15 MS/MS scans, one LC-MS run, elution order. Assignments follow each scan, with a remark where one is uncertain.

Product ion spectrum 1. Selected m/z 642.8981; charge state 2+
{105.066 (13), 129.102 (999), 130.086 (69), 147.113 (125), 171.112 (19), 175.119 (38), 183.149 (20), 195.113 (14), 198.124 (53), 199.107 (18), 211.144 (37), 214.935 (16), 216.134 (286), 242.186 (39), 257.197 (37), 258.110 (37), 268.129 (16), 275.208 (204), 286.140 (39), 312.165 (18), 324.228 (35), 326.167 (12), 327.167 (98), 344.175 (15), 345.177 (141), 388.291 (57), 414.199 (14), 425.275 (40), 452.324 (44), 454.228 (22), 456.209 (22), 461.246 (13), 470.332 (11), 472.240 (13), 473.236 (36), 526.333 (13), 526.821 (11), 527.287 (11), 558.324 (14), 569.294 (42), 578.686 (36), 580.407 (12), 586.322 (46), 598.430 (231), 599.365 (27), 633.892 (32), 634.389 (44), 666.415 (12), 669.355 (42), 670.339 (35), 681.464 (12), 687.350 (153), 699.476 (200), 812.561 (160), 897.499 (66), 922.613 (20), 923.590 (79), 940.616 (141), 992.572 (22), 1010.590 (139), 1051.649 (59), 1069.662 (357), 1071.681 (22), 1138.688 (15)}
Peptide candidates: {"SKEQLTPLIKK": "99%"}
Molecular formula: C58H105N15O17
Cleavages seen: 8 of 10
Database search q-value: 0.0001
Organism: Homo sapiens
Measured neutral mass: 1283.782 Da
Peak assignments:
- y1, 147.113
- y2, 275.208
- y3, 388.291
- y5, 598.430
- y6, 699.476
- y7, 812.561
- y8, 940.616
- y9, 1069.662
- b2, 216.134
- b3, 345.177
- b4, 473.236
- b5, 586.322
- b8, 897.499
- b9, 1010.590
- b10, 1138.688
- y1-H2O, 129.102
- y1-NH3, 130.086
- y2-H2O, 257.197
- y6-H2O, 681.464
- y8-H2O, 922.613
- y8-NH3, 923.590
- y9-H2O, 1051.649
- y9-H2O²⁺, 526.333
- y9-NH3²⁺, 526.821
- b2-H2O, 198.124
- b2-NH3, 199.107
- b3-H2O, 327.167
- b4-NH3, 456.209
- b5-NH3, 569.294
- b6-H2O, 669.355
- b6-NH3, 670.339
- b9-H2O, 992.572
- a5, 558.324
- p-H2O²⁺, 633.892
- p-NH3²⁺, 634.389
- int(PL-CO), 183.149
- int(PL), 211.144
- int(IK), 242.186
- int(EQ), 258.110
- int(PLI), 324.228
- int(LTPL), 425.275
- int(PLIK), 452.324
- int(EQLT), 472.240

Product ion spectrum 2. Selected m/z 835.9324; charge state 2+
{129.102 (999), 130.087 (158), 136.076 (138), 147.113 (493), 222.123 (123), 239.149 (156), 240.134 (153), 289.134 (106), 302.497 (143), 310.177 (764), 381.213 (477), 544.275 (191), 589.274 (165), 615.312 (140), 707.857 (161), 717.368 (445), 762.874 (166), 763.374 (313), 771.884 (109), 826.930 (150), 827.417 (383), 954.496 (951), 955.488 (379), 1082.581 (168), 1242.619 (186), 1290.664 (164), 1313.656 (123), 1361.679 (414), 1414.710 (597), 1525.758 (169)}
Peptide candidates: {"KQTAC(+57.02)KPEIAYAYK": "99%"}
Molecular formula: C75H119N19O22S
Cleavages seen: 11 of 13
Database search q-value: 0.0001
Organism: Homo sapiens
Measured neutral mass: 1669.850 Da
Peak assignments:
- y1, 147.113
- y2, 310.177
- y3, 381.213
- y4, 544.275
- y5, 615.312
- y8, 954.496
- y9, 1082.581
- y10, 1242.619
- y11, 1313.656
- y12, 1414.710
- y12²⁺, 707.857
- y13²⁺, 771.884
- b5, 589.274
- b6, 717.368
- b11, 1290.664
- b12, 1361.679
- b13²⁺, 762.874
- y1-H2O, 129.102
- y1-NH3, 130.087
- y13-NH3, 1525.758
- y13-NH3²⁺, 763.374
- b2-H2O, 239.149
- b2-NH3, 240.134
- p-H2O²⁺, 826.930
- p-NH3²⁺, 827.417
- int(C(+57.02)K), 289.134
- Y immonium, 136.076

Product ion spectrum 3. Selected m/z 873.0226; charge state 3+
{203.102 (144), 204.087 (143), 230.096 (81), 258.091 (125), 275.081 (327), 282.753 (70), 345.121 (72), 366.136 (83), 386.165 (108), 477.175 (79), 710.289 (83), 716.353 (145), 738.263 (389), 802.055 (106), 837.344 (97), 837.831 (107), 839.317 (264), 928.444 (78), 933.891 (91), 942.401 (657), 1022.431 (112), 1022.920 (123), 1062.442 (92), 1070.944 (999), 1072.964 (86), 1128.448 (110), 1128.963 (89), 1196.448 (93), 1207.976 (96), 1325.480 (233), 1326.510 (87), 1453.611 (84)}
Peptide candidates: {"TTC(+57.02)NPC(+57.02)PLGYKEENNTGEC(+57.02)C(+57.02)GR": "90%"}
Molecular formula: C102H161N33O40S4
Cleavages seen: 8 of 21
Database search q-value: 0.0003
Organism: Homo sapiens
Measured neutral mass: 2616.046 Da
Peak assignments:
- y6, 738.263
- y7, 839.317
- y10, 1196.448
- y11, 1325.480
- y14²⁺, 837.344
- y16²⁺, 942.401
- y18²⁺, 1070.944
- y20²⁺, 1207.976
- b2, 203.102
- b4, 477.175
- y16-NH3²⁺, 933.891
- y18-NH3²⁺, 1062.442
- b3-H2O, 345.121
- int(PC(+57.02)-CO), 230.096
- int(PC(+57.02)), 258.091
- int(C(+57.02)N), 275.081

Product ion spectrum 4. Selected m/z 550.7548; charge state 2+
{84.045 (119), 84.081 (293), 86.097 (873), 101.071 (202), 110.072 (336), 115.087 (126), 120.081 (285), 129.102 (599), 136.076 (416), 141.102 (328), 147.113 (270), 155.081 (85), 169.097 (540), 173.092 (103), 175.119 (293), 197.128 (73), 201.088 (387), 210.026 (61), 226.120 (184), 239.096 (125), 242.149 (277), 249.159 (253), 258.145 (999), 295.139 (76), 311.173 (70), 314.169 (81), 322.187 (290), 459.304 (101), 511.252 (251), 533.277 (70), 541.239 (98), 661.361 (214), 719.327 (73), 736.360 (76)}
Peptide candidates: none found
Measured neutral mass: 1099.495 Da

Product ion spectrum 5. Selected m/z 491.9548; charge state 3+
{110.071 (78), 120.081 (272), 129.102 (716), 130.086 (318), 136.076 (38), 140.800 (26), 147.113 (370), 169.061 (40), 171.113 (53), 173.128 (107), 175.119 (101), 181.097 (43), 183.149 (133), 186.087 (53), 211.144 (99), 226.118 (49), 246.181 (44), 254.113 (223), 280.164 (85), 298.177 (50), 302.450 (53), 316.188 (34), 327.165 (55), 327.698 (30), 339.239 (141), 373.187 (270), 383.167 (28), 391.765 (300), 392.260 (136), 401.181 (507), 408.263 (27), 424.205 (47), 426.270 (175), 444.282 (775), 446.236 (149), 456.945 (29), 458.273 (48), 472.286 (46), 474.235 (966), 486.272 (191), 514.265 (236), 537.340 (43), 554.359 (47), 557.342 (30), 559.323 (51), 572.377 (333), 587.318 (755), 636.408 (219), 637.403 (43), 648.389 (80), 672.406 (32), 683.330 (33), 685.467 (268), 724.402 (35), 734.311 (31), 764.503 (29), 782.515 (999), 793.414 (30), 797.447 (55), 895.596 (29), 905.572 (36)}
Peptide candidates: unidentified
Measured neutral mass: 1472.843 Da

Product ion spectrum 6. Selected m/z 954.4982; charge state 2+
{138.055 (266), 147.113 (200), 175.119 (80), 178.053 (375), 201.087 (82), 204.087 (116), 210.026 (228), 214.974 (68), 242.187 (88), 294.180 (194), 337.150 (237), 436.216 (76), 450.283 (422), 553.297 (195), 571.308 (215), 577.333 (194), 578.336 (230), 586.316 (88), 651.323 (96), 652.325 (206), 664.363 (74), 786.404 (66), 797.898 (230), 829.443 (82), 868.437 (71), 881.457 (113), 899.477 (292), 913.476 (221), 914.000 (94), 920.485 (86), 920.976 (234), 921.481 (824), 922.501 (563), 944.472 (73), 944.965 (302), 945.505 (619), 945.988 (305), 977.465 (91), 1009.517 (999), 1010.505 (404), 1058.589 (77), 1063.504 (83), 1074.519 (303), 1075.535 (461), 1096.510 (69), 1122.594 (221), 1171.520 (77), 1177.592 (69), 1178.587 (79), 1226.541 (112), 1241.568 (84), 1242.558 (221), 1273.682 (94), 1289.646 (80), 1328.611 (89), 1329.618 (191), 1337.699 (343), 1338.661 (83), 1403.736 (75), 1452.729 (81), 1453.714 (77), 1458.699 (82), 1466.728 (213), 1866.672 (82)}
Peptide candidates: {"EALKESQLPTVM(+15.99)DFRK": "90%"}
Molecular formula: C83H138N22O27S
Cleavages seen: 7 of 15
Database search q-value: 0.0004
Organism: Homo sapiens
Measured neutral mass: 1906.982 Da
Peak assignments:
- y1, 147.113
- y3, 450.283
- y8, 1009.517
- y9, 1122.594
- y11, 1337.699
- y12, 1466.728
- b2, 201.087
- b5, 571.308
- b7, 786.404
- b8, 899.477
- b13, 1458.699
- b15²⁺, 881.457
- y11-CH4SO, 1273.682
- b5-H2O, 553.297
- p-CH4SO²⁺, 922.501
- p-H2O²⁺, 945.505
- p-NH3²⁺, 945.988

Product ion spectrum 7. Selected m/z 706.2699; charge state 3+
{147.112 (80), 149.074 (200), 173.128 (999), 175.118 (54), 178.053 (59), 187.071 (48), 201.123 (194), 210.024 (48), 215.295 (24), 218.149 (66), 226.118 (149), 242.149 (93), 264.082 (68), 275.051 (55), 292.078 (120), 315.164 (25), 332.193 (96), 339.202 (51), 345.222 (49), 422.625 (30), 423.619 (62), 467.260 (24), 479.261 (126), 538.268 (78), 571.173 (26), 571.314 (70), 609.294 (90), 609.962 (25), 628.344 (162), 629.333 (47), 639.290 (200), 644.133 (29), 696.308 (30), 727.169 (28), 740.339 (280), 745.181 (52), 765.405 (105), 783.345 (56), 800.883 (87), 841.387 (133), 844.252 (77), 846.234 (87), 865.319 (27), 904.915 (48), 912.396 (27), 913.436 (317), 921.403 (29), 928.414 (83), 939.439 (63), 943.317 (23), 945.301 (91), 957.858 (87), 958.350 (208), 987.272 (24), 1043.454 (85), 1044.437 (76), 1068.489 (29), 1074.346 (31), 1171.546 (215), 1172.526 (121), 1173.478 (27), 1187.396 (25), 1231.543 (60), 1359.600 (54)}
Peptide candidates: unassigned
Measured neutral mass: 2115.788 Da

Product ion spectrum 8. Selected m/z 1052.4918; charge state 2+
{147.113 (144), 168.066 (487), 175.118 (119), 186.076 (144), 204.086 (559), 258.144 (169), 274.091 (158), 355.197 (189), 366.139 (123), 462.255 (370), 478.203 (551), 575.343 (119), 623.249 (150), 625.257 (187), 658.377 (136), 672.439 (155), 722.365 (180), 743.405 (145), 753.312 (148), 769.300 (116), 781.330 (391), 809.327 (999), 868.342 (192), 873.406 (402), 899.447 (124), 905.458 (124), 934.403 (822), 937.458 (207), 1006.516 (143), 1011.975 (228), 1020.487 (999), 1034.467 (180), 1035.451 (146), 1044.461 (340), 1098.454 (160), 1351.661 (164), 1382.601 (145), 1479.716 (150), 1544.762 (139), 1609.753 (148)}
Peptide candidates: {"DDKHEQDMVNGIM(+15.99)LSVEK": "99%"}
Molecular formula: C86H142N24O33S2
Cleavages seen: 10 of 17
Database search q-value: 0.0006
Organism: Homo sapiens
Measured neutral mass: 2102.969 Da
Peak assignments:
- y1, 147.113
- y4, 462.255
- y5, 575.343
- y6, 722.365
- y9, 1006.516
- y12, 1351.661
- y13, 1479.716
- y15²⁺, 873.406
- y16²⁺, 937.458
- b5, 625.257
- b6, 753.312
- b7, 868.342
- b9, 1098.454
- b12, 1382.601
- y2-H2O, 258.144
- y6-CH4SO, 658.377
- y14-CH4SO, 1544.762
- y16-CH4SO²⁺, 905.458
- b4-H2O, 478.203
- p-CH4SO²⁺, 1020.487

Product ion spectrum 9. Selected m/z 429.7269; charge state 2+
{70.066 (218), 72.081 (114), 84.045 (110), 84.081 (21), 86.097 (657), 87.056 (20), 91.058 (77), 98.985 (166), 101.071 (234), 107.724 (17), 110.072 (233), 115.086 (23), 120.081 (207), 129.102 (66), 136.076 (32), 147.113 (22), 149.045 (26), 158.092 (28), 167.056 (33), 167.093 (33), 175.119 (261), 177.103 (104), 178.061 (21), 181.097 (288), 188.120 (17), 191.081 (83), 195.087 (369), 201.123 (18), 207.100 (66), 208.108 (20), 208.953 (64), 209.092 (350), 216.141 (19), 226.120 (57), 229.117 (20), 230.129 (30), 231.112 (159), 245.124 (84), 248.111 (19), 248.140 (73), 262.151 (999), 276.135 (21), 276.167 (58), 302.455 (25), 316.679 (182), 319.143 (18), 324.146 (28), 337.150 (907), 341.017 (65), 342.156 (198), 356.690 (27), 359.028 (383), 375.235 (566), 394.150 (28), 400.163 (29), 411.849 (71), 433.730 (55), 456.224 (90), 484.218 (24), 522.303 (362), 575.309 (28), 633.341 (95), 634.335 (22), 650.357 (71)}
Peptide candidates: {"(-17.03)-QPQFISR": "99%"}
Molecular formula: C39H59N11O11
Cleavages seen: 5 of 6
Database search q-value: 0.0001
Measured neutral mass: 857.439 Da
Peak assignments:
- y1, 175.119
- y2, 262.151
- y3, 375.235
- y4, 522.303
- y5, 650.357
- b2, 209.092
- b3, 337.150
- b4, 484.218
- y1-NH3, 158.092
- y2-NH3, 245.124
- y5-NH3, 633.341
- y5-H2O²⁺, 316.679
- b2-H2O, 191.081
- b3-H2O, 319.143
- a1, 84.045
- a2, 181.097
- a4, 456.224
- int(IS), 201.123
- int(PQ), 226.120
- int(QF-CO), 248.140
- int(QF), 276.135
- P immonium, 70.066
- L/I immonium, 86.097
- Q immonium, 101.071
- F immonium, 120.081

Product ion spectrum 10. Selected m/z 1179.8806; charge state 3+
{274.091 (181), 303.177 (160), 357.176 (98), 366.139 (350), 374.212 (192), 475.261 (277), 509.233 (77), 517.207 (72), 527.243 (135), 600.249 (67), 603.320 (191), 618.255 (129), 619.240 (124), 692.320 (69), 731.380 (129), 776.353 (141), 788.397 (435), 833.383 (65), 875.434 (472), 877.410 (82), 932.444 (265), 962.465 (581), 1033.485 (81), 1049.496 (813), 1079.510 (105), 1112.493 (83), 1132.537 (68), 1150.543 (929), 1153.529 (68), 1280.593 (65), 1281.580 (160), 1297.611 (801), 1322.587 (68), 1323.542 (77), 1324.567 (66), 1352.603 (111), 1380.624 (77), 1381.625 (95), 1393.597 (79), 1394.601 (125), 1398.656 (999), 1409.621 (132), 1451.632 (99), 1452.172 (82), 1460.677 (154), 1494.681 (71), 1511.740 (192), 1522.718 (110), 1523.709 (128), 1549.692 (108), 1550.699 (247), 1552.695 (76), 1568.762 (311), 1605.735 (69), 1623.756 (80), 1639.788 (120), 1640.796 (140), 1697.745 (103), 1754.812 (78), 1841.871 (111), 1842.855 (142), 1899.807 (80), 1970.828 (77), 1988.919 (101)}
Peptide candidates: {"ADIGC(+57.02)TPGSGKDYAGVFSDAGLTFTSSSGQQTAQR": "99%"}
Molecular formula: C148H229N43O56S
Cleavages seen: 22 of 34
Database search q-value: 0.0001
Organism: Homo sapiens
Measured neutral mass: 3536.620 Da
Peak assignments:
- y2, 303.177
- y3, 374.212
- y4, 475.261
- y5, 603.320
- y6, 731.380
- y7, 788.397
- y8, 875.434
- y9, 962.465
- y10, 1049.496
- y11, 1150.543
- y12, 1297.611
- y13, 1398.656
- y14, 1511.740
- y15, 1568.762
- y16, 1639.788
- y17, 1754.812
- y18, 1841.871
- y19, 1988.919
- y29²⁺, 1460.677
- b4, 357.176
- b5, 517.207
- b6, 618.255
- b14, 1393.597
- b16, 1549.692
- y11-H2O, 1132.537
- y12-NH3, 1280.593
- y13-NH3, 1381.625
- y29-NH3²⁺, 1452.172
- b6-H2O, 600.249
- b23-NH3²⁺, 1112.493
- b14 M+1, 1394.601
- y16 M+1, 1640.796

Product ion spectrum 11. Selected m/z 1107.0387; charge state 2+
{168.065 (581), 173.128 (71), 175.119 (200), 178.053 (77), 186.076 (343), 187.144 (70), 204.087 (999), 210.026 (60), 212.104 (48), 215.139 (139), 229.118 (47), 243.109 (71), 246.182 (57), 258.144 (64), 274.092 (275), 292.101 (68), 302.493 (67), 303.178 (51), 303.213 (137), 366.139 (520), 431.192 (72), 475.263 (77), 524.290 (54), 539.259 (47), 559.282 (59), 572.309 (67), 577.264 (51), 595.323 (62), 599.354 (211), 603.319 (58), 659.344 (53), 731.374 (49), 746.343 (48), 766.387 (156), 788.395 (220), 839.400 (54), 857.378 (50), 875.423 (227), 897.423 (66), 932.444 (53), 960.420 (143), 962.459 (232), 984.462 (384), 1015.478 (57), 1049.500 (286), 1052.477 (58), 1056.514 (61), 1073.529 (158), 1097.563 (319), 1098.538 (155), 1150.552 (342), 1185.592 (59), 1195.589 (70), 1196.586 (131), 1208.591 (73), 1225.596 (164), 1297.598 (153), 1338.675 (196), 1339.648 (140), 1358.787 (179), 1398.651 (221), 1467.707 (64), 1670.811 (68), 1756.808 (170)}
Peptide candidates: {"TLNQSSDELQLSMGNAMFVK": "90%"}
Molecular formula: C93H153N25O33S2
Cleavages seen: 13 of 19
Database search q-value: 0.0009
Organism: Homo sapiens
Measured neutral mass: 2212.063 Da
Peak assignments:
- y2, 246.182
- y4, 524.290
- y5, 595.323
- y7, 766.387
- y8, 897.423
- y9, 984.462
- y10, 1097.563
- y11, 1225.596
- y12, 1338.675
- y13, 1467.707
- y16, 1756.808
- y19²⁺, 1056.514
- b2, 215.139
- b7, 746.343
- y11-NH3, 1208.591
- b8-H2O, 857.378
- a2, 187.144
- p-NH3²⁺, 1098.538
- int(GNA), 243.109

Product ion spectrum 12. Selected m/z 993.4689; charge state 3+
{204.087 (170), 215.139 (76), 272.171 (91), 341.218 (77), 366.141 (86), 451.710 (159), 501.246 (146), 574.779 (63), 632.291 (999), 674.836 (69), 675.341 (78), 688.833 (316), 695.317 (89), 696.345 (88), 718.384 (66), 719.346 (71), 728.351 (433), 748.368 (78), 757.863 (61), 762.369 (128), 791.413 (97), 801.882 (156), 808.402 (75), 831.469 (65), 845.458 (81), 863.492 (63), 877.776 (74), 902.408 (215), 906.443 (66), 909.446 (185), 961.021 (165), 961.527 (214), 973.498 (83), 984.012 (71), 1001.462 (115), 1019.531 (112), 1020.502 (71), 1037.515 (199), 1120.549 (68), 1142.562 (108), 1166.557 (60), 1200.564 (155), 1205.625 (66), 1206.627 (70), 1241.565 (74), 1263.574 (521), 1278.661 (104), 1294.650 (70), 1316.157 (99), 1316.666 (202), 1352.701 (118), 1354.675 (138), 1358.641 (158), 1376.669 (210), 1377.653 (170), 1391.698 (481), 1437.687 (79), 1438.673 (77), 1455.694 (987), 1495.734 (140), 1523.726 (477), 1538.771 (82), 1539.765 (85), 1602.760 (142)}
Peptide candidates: {"HRGVYSSDVFDIFPGTYQTLEM(+15.99)FPR": "90%"}
Molecular formula: C136H196N34O40S
Cleavages seen: 13 of 24
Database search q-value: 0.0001
Organism: Homo sapiens
Measured neutral mass: 2977.385 Da
Peak assignments:
- y2, 272.171
- y5, 695.317
- y6, 808.402
- y7, 909.446
- y8, 1037.515
- y9, 1200.564
- y11, 1358.641
- y12, 1455.694
- y12²⁺, 728.351
- y13, 1602.760
- y13²⁺, 801.882
- b8, 902.408
- b8²⁺, 451.710
- b9²⁺, 501.246
- b10²⁺, 574.779
- b11, 1263.574
- b11²⁺, 632.291
- b12, 1376.669
- b12²⁺, 688.833
- b13, 1523.726
- b13²⁺, 762.369
- b20²⁺, 1142.562
- y11-CH4SO, 1294.650
- y12-CH4SO, 1391.698
- y12-H2O, 1437.687
- y12-NH3, 1438.673
- y12-H2O²⁺, 719.346
- y13-CH4SO, 1538.771
- a13, 1495.734
- int(TL), 215.139
- y13-CH4SO M+1, 1539.765

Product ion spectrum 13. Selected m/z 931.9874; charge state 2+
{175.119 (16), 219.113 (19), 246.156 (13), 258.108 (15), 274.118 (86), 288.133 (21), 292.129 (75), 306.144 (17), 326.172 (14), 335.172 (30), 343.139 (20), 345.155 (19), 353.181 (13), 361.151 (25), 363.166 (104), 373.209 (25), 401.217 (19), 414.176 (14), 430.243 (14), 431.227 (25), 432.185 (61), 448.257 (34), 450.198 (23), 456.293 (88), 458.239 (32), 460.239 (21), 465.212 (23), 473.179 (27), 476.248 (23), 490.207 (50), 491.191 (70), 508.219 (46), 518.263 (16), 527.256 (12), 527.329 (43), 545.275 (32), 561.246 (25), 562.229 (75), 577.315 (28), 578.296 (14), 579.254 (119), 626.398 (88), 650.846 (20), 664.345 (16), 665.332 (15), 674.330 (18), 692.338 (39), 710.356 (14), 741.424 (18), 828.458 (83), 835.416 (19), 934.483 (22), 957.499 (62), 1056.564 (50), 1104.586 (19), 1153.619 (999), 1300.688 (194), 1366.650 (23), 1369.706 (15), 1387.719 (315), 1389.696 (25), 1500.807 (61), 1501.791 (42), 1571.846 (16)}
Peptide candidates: {"GSFALSFPVESDVAPIAR": "99%"}
Molecular formula: C85H131N21O26
Cleavages seen: 14 of 17
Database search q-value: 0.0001
Organism: Homo sapiens
Measured neutral mass: 1861.960 Da
Peak assignments:
- y1, 175.119
- y2, 246.156
- y4, 456.293
- y5, 527.329
- y6, 626.398
- y7, 741.424
- y8, 828.458
- y9, 957.499
- y10, 1056.564
- y11, 1153.619
- y11²⁺, 577.315
- y12, 1300.688
- y12²⁺, 650.846
- y13, 1387.719
- y14, 1500.807
- y15, 1571.846
- b3, 292.129
- b4, 363.166
- b5, 476.248
- b7, 710.356
- y13-H2O, 1369.706
- b3-H2O, 274.118
- b4-H2O, 345.155
- b5-H2O, 458.239
- b6-H2O, 545.275
- b7-H2O, 692.338
- a4, 335.172
- a5, 448.257
- int(FA), 219.113
- int(SFA-H2O), 288.133
- int(SFA), 306.144
- int(PVE), 326.172
- int(SFPV), 431.227

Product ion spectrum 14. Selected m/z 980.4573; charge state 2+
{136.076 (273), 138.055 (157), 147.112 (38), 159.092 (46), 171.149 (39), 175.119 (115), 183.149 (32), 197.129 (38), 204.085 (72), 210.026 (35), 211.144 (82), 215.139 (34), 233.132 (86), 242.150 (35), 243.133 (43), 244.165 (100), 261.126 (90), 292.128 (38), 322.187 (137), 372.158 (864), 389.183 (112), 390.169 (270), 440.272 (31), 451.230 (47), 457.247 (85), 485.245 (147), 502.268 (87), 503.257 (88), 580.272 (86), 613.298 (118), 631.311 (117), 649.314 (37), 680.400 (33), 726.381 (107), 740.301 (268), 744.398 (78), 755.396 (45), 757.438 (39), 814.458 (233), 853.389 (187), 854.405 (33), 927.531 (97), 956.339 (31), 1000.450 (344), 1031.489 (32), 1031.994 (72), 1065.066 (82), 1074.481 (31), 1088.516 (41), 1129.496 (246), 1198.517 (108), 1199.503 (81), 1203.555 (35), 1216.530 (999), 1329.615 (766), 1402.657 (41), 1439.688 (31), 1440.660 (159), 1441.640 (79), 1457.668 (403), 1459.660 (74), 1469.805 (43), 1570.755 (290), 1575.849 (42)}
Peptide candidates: {"ELM(+15.99)LQLSEFLC(+57.02)EEFR": "90%"}
Molecular formula: C86H134N20O28S2
Cleavages seen: 13 of 14
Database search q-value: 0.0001
Organism: Homo sapiens
Measured neutral mass: 1958.900 Da
Peak assignments:
- y1, 175.119
- y2, 322.187
- y3, 451.230
- y4, 580.272
- y5, 740.301
- y6, 853.389
- y7, 1000.450
- y8, 1129.496
- y9, 1216.530
- y10, 1329.615
- y11, 1457.668
- y12, 1570.755
- b2, 243.133
- b3, 390.169
- b4, 503.257
- b5, 631.311
- b6, 744.398
- y9-H2O, 1198.517
- y9-NH3, 1199.503
- b3-H2O, 372.158
- b4-H2O, 485.245
- b5-H2O, 613.298
- b6-CH4SO, 680.400
- b6-H2O, 726.381
- a2, 215.139
- int(LM(+15.99)-CO), 233.132
- int(LQ), 242.150
- int(LM(+15.99)), 261.126
- int(M(+15.99)LQ), 389.183
- int(LM(+15.99)LQ), 502.268

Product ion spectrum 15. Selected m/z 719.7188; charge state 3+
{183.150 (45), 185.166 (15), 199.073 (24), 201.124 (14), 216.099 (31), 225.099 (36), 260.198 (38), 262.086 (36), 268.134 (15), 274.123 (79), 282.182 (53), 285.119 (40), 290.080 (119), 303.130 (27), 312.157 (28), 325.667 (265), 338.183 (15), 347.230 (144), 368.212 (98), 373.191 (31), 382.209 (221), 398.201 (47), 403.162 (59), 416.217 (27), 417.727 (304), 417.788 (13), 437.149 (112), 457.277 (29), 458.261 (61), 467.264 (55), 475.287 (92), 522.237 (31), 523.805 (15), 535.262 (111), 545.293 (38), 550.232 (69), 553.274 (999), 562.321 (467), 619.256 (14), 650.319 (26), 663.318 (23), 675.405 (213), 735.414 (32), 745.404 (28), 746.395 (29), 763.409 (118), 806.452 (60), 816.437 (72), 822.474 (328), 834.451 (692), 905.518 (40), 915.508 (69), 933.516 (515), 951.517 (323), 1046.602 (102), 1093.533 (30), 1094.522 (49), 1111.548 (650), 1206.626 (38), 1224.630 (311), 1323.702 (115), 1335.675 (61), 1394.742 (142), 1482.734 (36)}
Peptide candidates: {"HSITNPLAVLC(+57.02)EFISQSIK": "99%"}
Molecular formula: C96H157N25O29S
Cleavages seen: 15 of 18
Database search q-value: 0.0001
Organism: Homo sapiens
Measured neutral mass: 2156.135 Da
Peak assignments:
- y2, 260.198
- y3, 347.230
- y4, 475.287
- y5, 562.321
- y6, 675.405
- y7, 822.474
- y8, 951.517
- y9, 1111.548
- y10, 1224.630
- y11, 1323.702
- y12, 1394.742
- b2, 225.099
- b3, 338.183
- b5, 553.274
- b6²⁺, 325.667
- b7, 763.409
- b7²⁺, 382.209
- b8, 834.451
- b8²⁺, 417.727
- b9, 933.516
- b9²⁺, 467.264
- b10, 1046.602
- b10²⁺, 523.805
- b11, 1206.626
- b12, 1335.675
- b13, 1482.734
- y4-H2O, 457.277
- y4-NH3, 458.261
- y5-NH3, 545.293
- y9-H2O, 1093.533
- y9-NH3, 1094.522
- b5-H2O, 535.262
- b5-H2O²⁺, 268.134
- b7-H2O, 745.404
- b8-H2O, 816.437
- b9-H2O, 915.508
- a7, 735.414
- a8, 806.452
- a9, 905.518
- int(SI), 201.124
- int(TN), 216.099
- int(C(+57.02)E-CO), 262.086
- int(LC(+57.02)), 274.123
- int(PLA), 282.182
- int(SQS-H2O), 285.119
- int(C(+57.02)E), 290.080
- int(SQS), 303.130
- int(VLC(+57.02)), 373.191
- int(LC(+57.02)E), 403.162
- int(SITN), 416.217
- int(C(+57.02)EF), 437.149
- int(LC(+57.02)EF), 550.232

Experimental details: The sample analysed here came from Homo sapiens. The sample: material: depleted plasma; treatment: adalimumab; clinical group: axial spondyloarthritis, non-responder. Enzymatic digestion was performed using trypsin. The spectra were recorded on Q Exactive HF.